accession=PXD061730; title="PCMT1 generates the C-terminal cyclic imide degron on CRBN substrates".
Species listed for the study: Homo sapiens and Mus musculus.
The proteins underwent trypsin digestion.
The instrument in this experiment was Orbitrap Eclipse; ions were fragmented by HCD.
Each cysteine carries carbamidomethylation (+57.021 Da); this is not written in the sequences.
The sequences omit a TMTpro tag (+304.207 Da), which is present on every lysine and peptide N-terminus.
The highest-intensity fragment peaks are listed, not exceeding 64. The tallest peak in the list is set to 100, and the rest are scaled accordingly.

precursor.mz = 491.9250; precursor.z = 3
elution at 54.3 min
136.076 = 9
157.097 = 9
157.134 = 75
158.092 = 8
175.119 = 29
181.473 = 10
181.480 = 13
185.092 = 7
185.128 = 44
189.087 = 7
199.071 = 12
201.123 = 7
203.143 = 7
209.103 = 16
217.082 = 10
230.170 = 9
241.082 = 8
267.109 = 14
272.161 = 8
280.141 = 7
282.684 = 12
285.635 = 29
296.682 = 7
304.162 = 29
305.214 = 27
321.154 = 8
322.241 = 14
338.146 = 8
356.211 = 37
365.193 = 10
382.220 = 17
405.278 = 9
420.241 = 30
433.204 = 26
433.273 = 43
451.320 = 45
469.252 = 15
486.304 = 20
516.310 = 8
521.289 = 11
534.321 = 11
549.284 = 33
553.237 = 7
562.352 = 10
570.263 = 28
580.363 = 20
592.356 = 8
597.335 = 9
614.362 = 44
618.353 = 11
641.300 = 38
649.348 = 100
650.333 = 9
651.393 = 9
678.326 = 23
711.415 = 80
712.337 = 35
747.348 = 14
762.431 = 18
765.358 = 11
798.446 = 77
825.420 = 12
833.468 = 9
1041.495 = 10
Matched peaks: y1-NH3 = 158.092 | y1 = 175.119 | int(AAH) = 280.141 | y4^2+ = 285.635 | y2 = 304.162 | intact tag = 305.214 | y5^2+ = 321.154 | int(AHE) = 338.146 | a1 = 405.278 | y3 = 433.204 | b1 = 433.273 | b2-H2O = 516.310 | b7^2+ = 521.289 | b2 = 534.321 | y4-NH3 = 553.237 | y4 = 570.263 | y5 = 641.300 | b3 = 649.348 | b9^2+ = 650.333 | y6 = 712.337 | b4 = 762.431 | y7 = 825.420 | b5 = 833.468 | y9 = 1041.495
First choice: QTDLAAHEER [secure, 99%]
Error: -0.8 ppm | Share of listed intensity explained: 39% | Cleavages seen: 9 of 9 | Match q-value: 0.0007 | Protein: Spectrin alpha chain, non-erythrocytic 1 (Sptan1, P16546) | Residues: 195-204 | Specificity: one end was not made by the enzyme